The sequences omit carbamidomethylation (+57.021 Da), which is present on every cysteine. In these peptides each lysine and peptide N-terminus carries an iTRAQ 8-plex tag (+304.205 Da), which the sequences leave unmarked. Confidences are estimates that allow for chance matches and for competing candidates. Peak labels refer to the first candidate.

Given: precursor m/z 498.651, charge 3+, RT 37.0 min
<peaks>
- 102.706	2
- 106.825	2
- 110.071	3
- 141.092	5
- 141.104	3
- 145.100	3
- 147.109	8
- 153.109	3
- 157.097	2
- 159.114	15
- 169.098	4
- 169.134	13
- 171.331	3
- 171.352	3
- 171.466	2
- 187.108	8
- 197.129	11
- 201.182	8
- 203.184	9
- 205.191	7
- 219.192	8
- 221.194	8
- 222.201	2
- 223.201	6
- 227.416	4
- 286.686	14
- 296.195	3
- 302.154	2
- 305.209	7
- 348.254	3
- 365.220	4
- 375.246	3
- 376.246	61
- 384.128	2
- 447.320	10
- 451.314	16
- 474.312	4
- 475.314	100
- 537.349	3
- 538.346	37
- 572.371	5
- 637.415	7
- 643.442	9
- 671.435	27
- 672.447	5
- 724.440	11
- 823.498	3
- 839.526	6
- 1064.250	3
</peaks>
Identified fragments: 169.134 [internal VP-CO], 187.108 [internal VS], 197.129 [internal VP], 296.195 [internal VPV], 305.209 [whole tag], 348.254 [a1], 376.246 [b1], 447.320 [a2], 451.314 [y1], 475.314 [b2], 538.346 [y2], 572.371 [b3], 637.415 [y3], 643.442 [a4], 671.435 [b4], 724.440 [y4], 823.498 [y5], 839.526 [b6-H2O]
Candidates:
- AVPVVSVSK (secure)
Chemical formula: C54[13C]14H120N16[15N]2O18; Theoretical neutral mass: 1492.9438 Da; Intensity explained: 69%; Bond coverage: 8 of 8; Neutral mass: 1492.931 Da

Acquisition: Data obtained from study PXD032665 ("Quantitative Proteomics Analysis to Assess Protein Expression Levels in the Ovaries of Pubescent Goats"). The biological source of the sample is Capra hircus. Experimental condition: strain: Anhui white goat; material: ovary; itraq mix: prepubertal and pubertal ovaries. The peptides come from proteins digested with trypsin. MS used: Q Exactive HF.